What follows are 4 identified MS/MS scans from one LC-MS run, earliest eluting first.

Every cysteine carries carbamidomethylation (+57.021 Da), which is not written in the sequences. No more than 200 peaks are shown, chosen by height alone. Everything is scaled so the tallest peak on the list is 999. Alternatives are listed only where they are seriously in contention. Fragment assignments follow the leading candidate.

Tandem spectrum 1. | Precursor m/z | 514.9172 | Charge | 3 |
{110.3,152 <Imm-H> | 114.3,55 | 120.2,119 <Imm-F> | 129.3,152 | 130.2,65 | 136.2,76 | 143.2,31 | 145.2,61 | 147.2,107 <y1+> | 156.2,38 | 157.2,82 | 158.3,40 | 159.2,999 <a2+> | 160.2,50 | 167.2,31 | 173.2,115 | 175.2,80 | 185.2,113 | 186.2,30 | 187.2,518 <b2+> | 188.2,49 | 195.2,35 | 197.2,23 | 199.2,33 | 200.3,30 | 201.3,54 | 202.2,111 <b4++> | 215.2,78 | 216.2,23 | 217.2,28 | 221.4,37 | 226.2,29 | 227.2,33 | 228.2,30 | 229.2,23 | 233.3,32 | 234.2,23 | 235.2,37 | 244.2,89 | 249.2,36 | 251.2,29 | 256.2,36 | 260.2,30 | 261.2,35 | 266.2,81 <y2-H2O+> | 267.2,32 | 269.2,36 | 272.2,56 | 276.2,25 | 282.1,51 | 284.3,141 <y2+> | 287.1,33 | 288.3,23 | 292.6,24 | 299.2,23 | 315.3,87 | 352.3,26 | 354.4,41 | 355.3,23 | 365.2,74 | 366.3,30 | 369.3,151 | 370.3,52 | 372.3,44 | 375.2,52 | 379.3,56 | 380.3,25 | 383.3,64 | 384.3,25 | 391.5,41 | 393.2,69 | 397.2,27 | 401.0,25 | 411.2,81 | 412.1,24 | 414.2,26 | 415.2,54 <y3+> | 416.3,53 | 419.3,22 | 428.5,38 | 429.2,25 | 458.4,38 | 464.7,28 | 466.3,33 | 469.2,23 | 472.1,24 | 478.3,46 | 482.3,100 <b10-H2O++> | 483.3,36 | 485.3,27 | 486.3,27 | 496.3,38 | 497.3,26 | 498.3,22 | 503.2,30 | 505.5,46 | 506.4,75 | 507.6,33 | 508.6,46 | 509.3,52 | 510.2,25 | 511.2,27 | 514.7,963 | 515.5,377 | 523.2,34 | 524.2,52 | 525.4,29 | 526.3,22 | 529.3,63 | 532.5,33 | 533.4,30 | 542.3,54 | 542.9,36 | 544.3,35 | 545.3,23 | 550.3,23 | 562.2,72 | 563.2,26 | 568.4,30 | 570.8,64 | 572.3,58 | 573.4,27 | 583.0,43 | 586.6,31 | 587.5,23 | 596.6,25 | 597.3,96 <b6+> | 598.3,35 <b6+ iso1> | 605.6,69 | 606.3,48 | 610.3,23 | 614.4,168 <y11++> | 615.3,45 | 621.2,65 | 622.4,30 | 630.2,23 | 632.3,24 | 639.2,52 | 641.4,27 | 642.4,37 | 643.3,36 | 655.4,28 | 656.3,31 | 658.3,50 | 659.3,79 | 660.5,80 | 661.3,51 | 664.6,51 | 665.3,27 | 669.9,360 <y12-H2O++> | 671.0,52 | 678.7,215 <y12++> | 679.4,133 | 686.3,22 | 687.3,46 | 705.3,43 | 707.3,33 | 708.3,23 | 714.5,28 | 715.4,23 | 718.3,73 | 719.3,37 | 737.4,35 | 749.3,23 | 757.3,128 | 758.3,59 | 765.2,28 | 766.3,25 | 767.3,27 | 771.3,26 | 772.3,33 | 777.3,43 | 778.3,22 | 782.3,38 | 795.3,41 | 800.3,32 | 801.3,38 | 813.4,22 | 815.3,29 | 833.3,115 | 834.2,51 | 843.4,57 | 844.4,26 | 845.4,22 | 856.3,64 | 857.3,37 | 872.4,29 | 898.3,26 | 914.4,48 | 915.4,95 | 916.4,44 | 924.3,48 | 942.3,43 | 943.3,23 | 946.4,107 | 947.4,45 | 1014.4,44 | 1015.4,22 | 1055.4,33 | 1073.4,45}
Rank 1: SVESGHLDGVFMHK, firm, 99%

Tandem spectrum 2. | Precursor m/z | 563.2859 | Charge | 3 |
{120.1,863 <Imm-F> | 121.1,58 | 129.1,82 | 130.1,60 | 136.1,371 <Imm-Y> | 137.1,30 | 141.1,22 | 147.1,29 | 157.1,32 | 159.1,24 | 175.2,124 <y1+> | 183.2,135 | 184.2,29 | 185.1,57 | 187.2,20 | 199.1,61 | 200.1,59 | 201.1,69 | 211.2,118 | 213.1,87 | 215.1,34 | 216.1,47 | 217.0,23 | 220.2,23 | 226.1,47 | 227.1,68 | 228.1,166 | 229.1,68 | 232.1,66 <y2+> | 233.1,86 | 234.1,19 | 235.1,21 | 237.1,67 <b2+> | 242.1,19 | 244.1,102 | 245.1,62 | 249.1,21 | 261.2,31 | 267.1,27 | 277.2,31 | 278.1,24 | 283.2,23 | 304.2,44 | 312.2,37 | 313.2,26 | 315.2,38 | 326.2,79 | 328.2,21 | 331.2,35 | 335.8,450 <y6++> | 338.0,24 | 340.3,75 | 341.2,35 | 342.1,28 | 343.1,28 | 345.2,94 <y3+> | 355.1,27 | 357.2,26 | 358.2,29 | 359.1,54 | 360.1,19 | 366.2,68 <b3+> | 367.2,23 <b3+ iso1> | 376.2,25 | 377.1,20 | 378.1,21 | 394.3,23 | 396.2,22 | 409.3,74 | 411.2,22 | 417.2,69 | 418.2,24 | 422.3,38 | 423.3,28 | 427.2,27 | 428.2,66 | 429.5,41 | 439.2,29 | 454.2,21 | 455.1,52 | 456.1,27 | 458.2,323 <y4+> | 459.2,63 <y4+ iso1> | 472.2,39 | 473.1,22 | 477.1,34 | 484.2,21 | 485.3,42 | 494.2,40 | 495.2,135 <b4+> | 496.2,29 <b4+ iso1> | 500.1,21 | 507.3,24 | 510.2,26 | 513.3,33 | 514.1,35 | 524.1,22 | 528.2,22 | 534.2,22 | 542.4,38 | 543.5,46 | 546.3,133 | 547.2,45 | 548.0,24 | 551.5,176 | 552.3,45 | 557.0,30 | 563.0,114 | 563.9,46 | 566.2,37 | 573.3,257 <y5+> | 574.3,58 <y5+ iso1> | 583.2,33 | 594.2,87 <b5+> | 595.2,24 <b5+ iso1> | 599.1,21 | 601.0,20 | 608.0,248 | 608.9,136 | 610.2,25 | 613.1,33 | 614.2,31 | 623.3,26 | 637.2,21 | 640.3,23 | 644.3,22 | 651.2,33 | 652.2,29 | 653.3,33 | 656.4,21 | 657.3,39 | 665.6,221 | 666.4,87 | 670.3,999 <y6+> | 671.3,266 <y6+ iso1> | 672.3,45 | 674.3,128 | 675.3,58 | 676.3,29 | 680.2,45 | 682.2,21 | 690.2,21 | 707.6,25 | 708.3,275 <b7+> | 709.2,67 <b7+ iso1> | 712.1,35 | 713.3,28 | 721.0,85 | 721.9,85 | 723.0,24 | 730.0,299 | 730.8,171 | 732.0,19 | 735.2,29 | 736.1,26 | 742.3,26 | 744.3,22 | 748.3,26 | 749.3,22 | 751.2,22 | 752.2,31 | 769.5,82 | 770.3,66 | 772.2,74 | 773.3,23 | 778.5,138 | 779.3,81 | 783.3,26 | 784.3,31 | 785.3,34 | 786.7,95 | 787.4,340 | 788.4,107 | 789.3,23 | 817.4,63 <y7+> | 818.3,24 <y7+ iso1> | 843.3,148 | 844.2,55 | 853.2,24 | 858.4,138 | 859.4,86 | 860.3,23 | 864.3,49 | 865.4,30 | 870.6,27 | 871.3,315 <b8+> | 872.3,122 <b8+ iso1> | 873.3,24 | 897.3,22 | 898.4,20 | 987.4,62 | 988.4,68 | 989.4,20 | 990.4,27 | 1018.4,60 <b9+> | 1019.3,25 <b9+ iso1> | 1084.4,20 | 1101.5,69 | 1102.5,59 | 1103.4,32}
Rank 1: VHEEVGGYFPDLLGR, firm, 99%

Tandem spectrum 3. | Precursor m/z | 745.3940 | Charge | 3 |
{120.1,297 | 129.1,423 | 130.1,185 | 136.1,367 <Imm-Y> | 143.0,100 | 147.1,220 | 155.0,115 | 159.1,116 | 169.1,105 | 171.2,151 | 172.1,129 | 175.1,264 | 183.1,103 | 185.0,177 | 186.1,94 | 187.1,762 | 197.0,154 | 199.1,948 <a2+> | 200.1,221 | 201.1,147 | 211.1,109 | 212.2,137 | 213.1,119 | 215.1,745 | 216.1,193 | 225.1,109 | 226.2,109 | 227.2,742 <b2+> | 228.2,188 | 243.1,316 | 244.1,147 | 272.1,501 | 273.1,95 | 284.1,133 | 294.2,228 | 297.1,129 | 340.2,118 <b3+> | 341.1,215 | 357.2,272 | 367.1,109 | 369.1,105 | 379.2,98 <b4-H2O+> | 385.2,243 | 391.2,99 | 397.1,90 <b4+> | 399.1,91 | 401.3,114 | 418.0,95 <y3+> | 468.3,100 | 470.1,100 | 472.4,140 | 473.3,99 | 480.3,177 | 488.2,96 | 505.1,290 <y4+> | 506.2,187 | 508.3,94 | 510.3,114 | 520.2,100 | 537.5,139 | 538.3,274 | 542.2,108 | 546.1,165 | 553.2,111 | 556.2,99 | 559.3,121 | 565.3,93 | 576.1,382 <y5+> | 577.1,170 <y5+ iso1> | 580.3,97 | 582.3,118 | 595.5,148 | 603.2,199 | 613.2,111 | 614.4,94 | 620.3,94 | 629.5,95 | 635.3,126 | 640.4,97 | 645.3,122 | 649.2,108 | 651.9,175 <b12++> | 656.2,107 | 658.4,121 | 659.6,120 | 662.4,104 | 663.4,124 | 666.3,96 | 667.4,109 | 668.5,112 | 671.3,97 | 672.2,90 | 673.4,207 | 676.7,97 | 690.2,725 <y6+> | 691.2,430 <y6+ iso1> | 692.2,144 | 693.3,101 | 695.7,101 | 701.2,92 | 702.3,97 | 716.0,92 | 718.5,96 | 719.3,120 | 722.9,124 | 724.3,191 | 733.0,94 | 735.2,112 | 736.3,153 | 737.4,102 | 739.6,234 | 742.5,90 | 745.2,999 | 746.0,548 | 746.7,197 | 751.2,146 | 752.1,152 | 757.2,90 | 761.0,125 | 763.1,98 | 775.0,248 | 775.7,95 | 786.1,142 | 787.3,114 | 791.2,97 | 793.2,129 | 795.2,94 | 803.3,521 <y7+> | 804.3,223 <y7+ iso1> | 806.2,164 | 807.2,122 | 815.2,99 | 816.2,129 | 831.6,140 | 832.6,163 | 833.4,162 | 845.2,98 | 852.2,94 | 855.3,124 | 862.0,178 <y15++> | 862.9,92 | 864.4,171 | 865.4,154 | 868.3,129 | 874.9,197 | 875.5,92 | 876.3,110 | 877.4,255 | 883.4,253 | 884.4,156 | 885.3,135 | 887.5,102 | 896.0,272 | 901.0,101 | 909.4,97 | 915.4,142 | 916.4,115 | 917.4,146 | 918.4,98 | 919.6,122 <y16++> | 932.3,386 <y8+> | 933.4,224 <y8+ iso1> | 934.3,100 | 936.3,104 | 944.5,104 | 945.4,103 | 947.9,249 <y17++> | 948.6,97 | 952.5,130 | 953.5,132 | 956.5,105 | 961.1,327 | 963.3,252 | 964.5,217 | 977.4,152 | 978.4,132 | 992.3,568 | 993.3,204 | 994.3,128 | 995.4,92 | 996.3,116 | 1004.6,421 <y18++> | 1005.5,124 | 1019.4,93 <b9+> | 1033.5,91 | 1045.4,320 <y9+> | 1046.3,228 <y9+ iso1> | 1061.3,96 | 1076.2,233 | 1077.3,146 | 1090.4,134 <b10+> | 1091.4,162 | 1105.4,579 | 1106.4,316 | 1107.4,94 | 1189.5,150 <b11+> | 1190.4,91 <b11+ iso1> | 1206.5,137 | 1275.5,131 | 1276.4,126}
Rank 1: ILLGDSYKEAVLELNASNER, firm, 99%

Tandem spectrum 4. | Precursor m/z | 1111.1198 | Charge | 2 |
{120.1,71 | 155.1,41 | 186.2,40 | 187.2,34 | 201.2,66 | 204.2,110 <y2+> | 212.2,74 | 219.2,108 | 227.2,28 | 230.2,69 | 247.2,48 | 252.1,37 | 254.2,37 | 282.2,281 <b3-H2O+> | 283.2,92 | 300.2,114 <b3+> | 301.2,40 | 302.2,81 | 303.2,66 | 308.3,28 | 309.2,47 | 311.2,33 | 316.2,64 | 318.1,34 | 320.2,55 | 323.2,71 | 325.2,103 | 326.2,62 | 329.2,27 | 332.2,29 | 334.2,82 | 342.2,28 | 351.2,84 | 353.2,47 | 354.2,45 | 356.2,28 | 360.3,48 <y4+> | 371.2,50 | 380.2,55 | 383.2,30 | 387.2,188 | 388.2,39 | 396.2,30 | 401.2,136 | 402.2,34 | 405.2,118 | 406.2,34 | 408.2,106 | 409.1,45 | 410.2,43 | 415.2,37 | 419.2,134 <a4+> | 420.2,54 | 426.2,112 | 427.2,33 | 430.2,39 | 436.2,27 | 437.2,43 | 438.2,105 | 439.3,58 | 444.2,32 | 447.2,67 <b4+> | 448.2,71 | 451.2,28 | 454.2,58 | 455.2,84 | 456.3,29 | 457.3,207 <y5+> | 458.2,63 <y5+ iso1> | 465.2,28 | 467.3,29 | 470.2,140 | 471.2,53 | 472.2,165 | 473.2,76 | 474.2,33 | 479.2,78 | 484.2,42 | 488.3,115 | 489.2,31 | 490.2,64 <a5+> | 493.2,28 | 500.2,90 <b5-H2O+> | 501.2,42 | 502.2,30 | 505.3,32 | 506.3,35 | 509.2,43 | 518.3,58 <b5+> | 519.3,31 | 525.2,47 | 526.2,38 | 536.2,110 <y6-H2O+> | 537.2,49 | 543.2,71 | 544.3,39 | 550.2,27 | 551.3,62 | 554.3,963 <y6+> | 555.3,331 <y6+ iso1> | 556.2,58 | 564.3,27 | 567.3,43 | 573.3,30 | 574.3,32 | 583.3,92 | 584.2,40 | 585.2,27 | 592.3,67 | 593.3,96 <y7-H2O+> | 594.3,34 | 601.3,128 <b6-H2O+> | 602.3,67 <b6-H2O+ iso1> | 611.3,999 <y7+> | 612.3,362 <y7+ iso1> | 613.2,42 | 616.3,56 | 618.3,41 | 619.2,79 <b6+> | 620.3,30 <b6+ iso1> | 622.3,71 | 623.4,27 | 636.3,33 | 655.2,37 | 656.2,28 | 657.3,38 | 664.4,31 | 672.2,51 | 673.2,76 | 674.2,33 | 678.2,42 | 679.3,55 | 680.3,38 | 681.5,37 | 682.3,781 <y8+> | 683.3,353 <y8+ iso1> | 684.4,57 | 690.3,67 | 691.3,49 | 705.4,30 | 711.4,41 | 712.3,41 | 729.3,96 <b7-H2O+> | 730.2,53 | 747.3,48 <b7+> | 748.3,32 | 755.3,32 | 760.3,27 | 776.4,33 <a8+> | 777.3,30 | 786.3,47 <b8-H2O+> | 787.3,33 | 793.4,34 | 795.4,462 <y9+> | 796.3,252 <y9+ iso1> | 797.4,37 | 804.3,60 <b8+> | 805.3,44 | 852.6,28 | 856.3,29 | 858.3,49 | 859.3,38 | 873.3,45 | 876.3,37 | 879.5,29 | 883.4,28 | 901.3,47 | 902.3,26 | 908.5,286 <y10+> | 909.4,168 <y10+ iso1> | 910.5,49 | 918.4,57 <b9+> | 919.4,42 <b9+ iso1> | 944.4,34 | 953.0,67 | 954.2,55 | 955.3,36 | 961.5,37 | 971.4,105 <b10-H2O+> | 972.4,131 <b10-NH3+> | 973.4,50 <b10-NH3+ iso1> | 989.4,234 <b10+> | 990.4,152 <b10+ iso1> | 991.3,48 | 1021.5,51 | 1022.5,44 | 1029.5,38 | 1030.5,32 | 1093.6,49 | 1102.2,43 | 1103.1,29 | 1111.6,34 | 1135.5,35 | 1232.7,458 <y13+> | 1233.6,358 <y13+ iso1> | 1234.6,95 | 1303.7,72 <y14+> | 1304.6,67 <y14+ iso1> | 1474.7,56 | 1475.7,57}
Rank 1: LSVFATQGNAPNIIIAGPPGVGK, firm, 99%

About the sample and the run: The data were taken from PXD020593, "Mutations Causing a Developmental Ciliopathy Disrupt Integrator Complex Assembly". The study's record names Drosophila melanogaster and Homo sapiens. The digestion used trypsin. MS used: Orbitrap Fusion. The fragment scans are low resolution (about ±0.5 m/z).